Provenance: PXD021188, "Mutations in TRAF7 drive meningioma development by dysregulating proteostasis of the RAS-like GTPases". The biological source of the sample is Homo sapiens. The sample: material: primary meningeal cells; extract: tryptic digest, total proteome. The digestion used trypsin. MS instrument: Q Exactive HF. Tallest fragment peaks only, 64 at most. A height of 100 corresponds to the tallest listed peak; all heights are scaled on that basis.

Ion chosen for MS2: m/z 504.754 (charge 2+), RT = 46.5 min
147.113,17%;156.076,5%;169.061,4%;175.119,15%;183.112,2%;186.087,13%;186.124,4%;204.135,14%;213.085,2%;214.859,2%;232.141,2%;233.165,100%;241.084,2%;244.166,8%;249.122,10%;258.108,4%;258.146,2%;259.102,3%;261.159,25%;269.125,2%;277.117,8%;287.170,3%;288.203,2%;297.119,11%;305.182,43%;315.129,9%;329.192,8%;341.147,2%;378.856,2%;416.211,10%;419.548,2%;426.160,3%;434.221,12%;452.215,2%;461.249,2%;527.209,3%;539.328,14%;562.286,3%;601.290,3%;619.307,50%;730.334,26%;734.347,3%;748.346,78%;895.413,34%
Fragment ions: 147.11 y1, 261.16 b2, 619.31 b6, 748.35 b7, 601.29 b6-H2O, 730.33 b7-H2O, 233.17 a2, 258.11 int. GAE, 297.12 int. AEN-H2O, 315.13 int. AEN
Suggested sequence: FLETGAENK, 70%; LSSTWETGK, 5%